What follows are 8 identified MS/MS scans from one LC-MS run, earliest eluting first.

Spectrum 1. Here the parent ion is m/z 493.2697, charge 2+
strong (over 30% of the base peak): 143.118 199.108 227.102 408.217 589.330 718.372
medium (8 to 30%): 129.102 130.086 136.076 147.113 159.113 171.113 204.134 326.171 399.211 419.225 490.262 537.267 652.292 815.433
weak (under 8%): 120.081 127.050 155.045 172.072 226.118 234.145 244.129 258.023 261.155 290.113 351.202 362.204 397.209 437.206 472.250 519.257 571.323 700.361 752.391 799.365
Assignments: 147.11 (y1 +K); 261.16 (y2 +N); 362.20 (y3 +T); 419.23 (y4 +G); 490.26 (y5 +A); 589.33 (y6 +V); 718.37 (y7 +E); 408.22 (y8 2+ +P); 171.11 (b2 +GI); 397.21 (b4 +PE); 129.10 (y1-H2O); 130.09 (y1-NH3); 244.13 (y2-NH3); 472.25 (y5-H2O); 571.32 (y6-H2O); 700.36 (y7-H2O); 399.21 (y8-H2O 2+); 143.12 (a2); 199.11 (int PE-CO); 227.10 (int PE); 326.17 (int PEV)
Proposed peptide: GIPEVAGTNK
Conf.: 99%
Precursor error: +0.8 ppm | Cleavages seen: 8 of 9 | Observed mass: 984.525 Da | Order not shown by the fragments: G1-I2

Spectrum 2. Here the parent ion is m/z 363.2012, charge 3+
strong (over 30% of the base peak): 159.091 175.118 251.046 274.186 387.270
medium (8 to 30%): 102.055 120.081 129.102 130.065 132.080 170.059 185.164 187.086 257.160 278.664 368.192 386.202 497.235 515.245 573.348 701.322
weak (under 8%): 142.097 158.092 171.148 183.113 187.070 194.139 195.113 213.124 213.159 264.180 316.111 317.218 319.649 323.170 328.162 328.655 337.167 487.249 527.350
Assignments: 175.12 (y1 +R); 274.19 (y2 +V); 387.27 (y3 +L); 194.14 (y3 2+); 573.35 (y4 +W); 257.16 (b3 +KAG); 386.20 (b4 +E); 515.25 (b5 +E); 701.32 (b6 +W); 158.09 (y1-NH3); 278.66 (y4-NH3 2+); 183.11 (b2-NH3); 120.08 (b3-H2O 2+); 368.19 (b4-H2O); 497.24 (b5-H2O); 487.25 (a5); 185.16 (int LV-CO); 187.07 (int GE); 213.16 (int LV); 316.11 (int GEE); 102.06 (imm E); 159.09 (imm W)
Proposed peptide: KAGEEWLVR
Conf.: 99%
Precursor error: -0.4 ppm | Cleavages seen: 6 of 8 | Observed mass: 1086.582 Da | Order not shown by the fragments: K1-G3

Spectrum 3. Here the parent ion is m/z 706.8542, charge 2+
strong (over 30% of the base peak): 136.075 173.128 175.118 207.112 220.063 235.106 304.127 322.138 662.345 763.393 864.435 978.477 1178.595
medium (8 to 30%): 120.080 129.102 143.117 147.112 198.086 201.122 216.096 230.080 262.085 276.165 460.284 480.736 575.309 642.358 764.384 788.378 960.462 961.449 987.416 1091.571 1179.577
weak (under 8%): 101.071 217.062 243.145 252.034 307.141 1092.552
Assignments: 175.12 (y1 +R); 276.17 (y2 +T); 460.28 (y4 +AI); 575.31 (y5 +D); 662.35 (y6 +S); 763.39 (y7 +T); 864.44 (y8 +T); 978.48 (y9 +N); 1091.57 (y10 +L); 1178.60 (y11 +S); 235.11 (b2 +YA); 322.14 (b3 +S); 960.46 (y9-H2O); 961.45 (y9-NH3); 480.74 (y9-H2O 2+); 304.13 (b3-H2O); 207.11 (a2); 173.13 (int SL-CO); 198.09 (int NT-H2O); 201.12 (int SL); 216.10 (int NT); 136.08 (imm Y)
Proposed peptide: YASLNTTSDAITR
Conf.: 99%
Precursor error: -0.3 ppm | Cleavages seen: 10 of 12 | Observed mass: 1411.694 Da | Order not shown by the fragments: Y1-A2, A10-I11

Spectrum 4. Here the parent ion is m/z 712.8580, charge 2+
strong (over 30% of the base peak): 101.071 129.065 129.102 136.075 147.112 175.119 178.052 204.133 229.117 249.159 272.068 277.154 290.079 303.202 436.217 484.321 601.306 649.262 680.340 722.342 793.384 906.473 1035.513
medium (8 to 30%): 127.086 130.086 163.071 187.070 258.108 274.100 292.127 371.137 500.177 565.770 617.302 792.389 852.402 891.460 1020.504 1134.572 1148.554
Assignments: 147.11 (y1 +K); 204.13 (y2 +G); 303.20 (y3 +V); 792.39 (y7); 891.46 (y8 +V); 1020.50 (y9 +E); 1148.55 (y10 +Q); 277.15 (b2 +IY); 129.10 (y1-H2O); 130.09 (y1-NH3); 565.77 (y10-H2O 2+); 249.16 (a2); 101.07 (imm Q); 136.08 (imm Y)
Proposed peptide: IYQEVM(+15.99)NEVVGK
Conf.: 99%
Precursor error: -0.2 ppm | Cleavages seen: 7 of 11 | Observed mass: 1423.701 Da | Order not shown by the fragments: I1-Y2, M6-V9
Likely interfering peptide: EC(+57.02)VELANSC(+57.02)LTK (2+, m/z 712.33): 290.08 (b2); 793.38 (y7); 906.47 (y8); 1035.51 (y9); 1134.57 (y10)

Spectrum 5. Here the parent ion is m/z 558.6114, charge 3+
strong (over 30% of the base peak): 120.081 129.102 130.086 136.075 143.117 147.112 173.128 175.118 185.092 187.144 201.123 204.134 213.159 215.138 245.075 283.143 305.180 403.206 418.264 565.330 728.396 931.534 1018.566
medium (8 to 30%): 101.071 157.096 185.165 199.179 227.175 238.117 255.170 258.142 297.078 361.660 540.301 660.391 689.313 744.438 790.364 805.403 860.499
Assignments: 147.11 (y1 +K); 204.13 (y2 +G); 305.18 (y3 +T); 418.26 (y4 +I); 565.33 (y5 +F); 728.40 (y6 +Y); 129.10 (y1-H2O); 130.09 (y1-NH3); 201.12 (y4-NH3 2+); 187.14 (int IT-CO); 215.14 (int IT); 258.14 (int KE); 101.07 (imm Q); 120.08 (imm F); 136.08 (imm Y)
Proposed peptide: M(+15.99)KEGQDQIYFITGK
Conf.: 90%
Precursor error: -0.4 ppm | Cleavages seen: 6 of 13 | Observed mass: 1672.812 Da | Order not shown by the fragments: M1-I8

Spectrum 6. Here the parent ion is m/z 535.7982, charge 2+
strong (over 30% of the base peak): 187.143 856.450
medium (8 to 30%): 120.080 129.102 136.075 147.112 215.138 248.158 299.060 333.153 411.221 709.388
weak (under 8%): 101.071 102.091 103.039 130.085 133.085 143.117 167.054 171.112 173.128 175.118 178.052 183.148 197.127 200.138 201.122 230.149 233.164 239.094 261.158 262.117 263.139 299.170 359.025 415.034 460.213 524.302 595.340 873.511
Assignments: 147.11 (y1 +K); 248.16 (y2 +T); 411.22 (y3 +Y); 524.30 (y4 +L); 595.34 (y5 +A); 709.39 (y6 +N); 856.45 (y7 +F); 215.14 (b2 +TL); 129.10 (y1-H2O); 130.09 (y1-NH3); 230.15 (y2-H2O); 197.13 (b2-H2O); 187.14 (a2); 233.16 (int LF-CO); 261.16 (int LF); 262.12 (int FN); 299.17 (int NAL); 333.15 (int FNA); 120.08 (imm F); 136.08 (imm Y)
Proposed peptide: TLFNALYTK
Conf.: 99%
Precursor error: +1.0 ppm | Cleavages seen: 7 of 8 | Observed mass: 1069.582 Da | Order not shown by the fragments: T1-L2

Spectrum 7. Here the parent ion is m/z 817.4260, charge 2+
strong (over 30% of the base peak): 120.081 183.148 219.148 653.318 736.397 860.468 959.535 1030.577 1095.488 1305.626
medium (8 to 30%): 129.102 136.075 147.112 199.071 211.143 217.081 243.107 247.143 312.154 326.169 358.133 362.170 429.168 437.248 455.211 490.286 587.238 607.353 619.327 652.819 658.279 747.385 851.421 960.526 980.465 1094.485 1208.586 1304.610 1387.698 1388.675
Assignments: 147.11 (y1 +K); 490.29 (y4 +TLE); 619.33 (y5 +E); 747.39 (y6 +Q); 860.47 (y7 +L); 959.54 (y8 +V); 1030.58 (y9 +A); 1387.70 (y12 +DNQ); 247.14 (b2 +VF); 362.17 (b3 +D); 129.10 (y1-H2O); 587.24 (b5-NH3); 658.28 (b6-NH3); 219.15 (a2); 243.11 (int NQ); 358.13 (int DNQ); 429.17 (int DNQA); 120.08 (imm F)
Proposed peptide: VFDNQAVLQETLEK
Conf.: 99%
Precursor error: +0.9 ppm | Cleavages seen: 9 of 13 | Observed mass: 1632.837 Da | Order not shown by the fragments: V1-F2, N4-Q5, T11-E13

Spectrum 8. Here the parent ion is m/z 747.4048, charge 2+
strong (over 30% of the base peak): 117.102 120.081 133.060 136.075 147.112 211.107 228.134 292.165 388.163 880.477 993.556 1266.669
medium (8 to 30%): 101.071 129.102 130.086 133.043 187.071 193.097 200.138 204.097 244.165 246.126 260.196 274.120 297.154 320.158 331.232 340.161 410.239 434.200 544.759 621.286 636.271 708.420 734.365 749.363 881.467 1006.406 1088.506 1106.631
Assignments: 147.11 (y1 +K); 260.20 (y2 +L); 331.23 (y3 +A); 708.42 (y6 +YTL); 880.48 (y8 +GD); 993.56 (y9 +L); 1106.63 (y10 +L); 1266.67 (y11 +C(+57.02)); 228.13 (b2 +VQ); 388.16 (b3 +C(+57.02)); 129.10 (y1-H2O); 130.09 (y1-NH3); 211.11 (b2-NH3); 200.14 (a2); 246.13 (int C(+57.02)L-CO); 274.12 (int C(+57.02)L); 101.07 (imm Q); 133.04 (imm C(cam)); 136.08 (imm Y)
Proposed peptide: VQC(+57.02)LLGDYTLALK
Conf.: 99%
Precursor error: -0.6 ppm | Cleavages seen: 8 of 12 | Observed mass: 1492.795 Da | Order not shown by the fragments: V1-Q2, G6-D7, Y8-L10

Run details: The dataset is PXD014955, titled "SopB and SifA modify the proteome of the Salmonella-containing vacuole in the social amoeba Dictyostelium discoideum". The study covers Dictyostelium discoideum and Salmonella enterica subsp. enterica serovar Typhimurium str. 14028S. The study asks how the Salmonella Typhimurium effectors SopB and SifA remodel the Salmonella-containing vacuole in the amoeba Dictyostelium discoideum. Fractions enriched in the vacuoles were isolated from amoebae infected with wild-type, sopB or sifA bacteria and analysed by gel-fractionated shotgun proteomics. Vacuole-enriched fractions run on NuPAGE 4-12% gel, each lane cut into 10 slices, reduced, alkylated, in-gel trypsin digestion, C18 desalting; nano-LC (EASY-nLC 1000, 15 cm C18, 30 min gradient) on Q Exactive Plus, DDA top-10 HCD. The sample: fraction: gel slice 4. The protein sample was treated with trypsin for digestion. Fragmentation technique: HCD.